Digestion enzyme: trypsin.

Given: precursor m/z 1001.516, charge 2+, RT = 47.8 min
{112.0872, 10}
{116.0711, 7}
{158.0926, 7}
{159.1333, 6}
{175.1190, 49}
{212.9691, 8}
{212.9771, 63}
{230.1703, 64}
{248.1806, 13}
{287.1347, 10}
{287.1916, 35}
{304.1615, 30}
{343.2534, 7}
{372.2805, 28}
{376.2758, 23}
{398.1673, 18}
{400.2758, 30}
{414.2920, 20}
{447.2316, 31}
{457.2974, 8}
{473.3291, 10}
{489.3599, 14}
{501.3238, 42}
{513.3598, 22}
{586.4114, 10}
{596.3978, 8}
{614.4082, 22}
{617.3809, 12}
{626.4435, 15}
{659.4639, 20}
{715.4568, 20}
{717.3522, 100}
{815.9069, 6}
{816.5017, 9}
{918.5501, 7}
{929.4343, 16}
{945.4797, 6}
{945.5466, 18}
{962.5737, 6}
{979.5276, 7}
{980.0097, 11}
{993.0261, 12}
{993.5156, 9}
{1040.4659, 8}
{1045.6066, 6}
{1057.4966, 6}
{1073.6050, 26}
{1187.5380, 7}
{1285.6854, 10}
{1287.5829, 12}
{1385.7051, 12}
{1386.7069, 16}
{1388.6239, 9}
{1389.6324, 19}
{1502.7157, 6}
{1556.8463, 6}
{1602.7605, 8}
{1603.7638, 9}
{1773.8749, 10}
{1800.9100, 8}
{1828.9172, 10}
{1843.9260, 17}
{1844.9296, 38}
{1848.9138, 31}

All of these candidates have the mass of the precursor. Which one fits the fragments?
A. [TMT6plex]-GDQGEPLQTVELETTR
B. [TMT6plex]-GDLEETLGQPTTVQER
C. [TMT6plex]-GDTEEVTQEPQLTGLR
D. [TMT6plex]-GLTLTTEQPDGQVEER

Select D ([TMT6plex]-GLTLTTEQPDGQVEER).

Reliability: 99%
Explained peaks: {"y1": 175.12, "y2": 304.16, "y6": 717.35, "y8": 929.43, "y9": 1057.50, "y11": 1287.58, "y12": 1388.62, "y14": 1602.76, "b1": 287.19, "b2": 400.28, "b3": 501.32, "b4": 614.41, "b5": 715.46, "b6": 816.50, "b7": 945.55, "b8": 1073.61, "b10": 1285.69, "y1-NH3": 158.09, "y2-NH3": 287.13, "y9-NH3": 1040.47, "b4-H2O": 596.40, "a2": 372.28, "a3": 473.33, "a4": 586.41, "a8": 1045.61, "internal-QPDG": 398.17, "Imm-R-NH3": 112.09, "tag ion": 230.17, "y14 13C": 1603.76}